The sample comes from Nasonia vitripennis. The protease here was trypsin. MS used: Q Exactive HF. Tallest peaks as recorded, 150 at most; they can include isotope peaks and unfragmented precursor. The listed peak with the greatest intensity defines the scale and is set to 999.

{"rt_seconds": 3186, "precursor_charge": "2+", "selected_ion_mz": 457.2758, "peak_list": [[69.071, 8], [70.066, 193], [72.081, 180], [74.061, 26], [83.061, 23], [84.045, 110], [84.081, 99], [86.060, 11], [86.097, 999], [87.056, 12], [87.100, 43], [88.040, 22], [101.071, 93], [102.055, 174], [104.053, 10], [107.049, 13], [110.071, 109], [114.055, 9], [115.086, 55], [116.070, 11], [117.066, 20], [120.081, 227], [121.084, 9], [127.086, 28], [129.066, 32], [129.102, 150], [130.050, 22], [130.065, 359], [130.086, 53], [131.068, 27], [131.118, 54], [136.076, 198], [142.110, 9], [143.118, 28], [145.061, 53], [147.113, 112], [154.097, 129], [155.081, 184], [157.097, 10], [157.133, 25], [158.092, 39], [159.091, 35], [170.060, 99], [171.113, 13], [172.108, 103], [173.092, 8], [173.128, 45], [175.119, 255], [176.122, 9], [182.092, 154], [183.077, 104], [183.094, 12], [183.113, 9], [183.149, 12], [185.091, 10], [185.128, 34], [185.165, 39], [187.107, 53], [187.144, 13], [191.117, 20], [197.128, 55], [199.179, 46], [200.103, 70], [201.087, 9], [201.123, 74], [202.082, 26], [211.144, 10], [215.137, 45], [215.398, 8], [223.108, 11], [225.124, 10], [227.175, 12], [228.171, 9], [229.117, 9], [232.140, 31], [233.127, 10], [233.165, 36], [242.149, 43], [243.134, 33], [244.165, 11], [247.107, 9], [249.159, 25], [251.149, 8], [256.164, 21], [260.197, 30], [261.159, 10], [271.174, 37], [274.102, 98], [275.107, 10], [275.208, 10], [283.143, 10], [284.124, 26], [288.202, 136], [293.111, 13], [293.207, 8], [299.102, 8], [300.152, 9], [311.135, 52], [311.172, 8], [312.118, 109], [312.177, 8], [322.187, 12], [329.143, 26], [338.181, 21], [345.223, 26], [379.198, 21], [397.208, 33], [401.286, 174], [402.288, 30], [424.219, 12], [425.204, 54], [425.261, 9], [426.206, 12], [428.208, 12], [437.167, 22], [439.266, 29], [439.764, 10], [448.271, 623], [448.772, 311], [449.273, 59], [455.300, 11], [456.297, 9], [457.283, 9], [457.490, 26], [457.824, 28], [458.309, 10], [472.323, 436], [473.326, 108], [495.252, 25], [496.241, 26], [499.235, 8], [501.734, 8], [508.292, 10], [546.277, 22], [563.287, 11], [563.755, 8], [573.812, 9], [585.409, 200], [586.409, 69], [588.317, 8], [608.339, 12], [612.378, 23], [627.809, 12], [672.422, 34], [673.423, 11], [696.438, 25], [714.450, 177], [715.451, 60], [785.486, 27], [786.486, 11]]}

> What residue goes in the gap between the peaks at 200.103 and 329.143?
The residue matching the gap of 129.040 is glutamate (E), residue mass 129.043.

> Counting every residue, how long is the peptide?
8 residues in total.

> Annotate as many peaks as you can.
175.119 is y1 +R, 288.202 is y2 +L, 401.286 is y3 +L, 472.323 is y4 +A, 585.409 is y5 +L, 293.207 is y5++, 714.450 is y6 +E, 785.486 is y7 +A, 200.103 is b2 +QA, 329.143 is b3 +E, 158.092 is y1-NH3, 271.174 is y2-NH3, 455.300 is y4-NH3, 696.438 is y6-H2O, 182.092 is b2-H2O, 183.077 is b2-NH3, 311.135 is b3-H2O, 312.118 is b3-NH3, 424.219 is b4-H2O, 425.204 is b4-NH3, 495.252 is b5-H2O, 496.241 is b5-NH3, 608.339 is b6-H2O, 101.071 is a1, 172.108 is a2, 448.271 is prec-H2O++, 157.133 is internal LA-CO, 173.092 is internal AE-CO, 185.128 is internal LA, 199.179 is internal LL-CO, 201.087 is internal AE, 215.137 is internal EL-CO, 225.124 is internal EL-H2O, 227.175 is internal LL, 243.134 is internal EL, 84.045 is imm E-H2O, 86.097 is imm L/I, 102.055 is imm E, 87.100 is imm L/I 13C, 176.122 is y1 13C, 183.094 is b2-H2O 13C, 402.288 is y3 13C, 426.206 is b4-NH3 13C, 448.772 is prec-H2O++ 13C, 449.273 is prec-H2O++ 13C2, 473.326 is y4 13C, 586.409 is y5 13C, 715.451 is y6 13C, 786.486 is y7 13C

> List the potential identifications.
QAELALLR
Probability: 99%
Other contenders: -

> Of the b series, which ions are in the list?
b2 and b3.

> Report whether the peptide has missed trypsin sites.
Zero missed sites.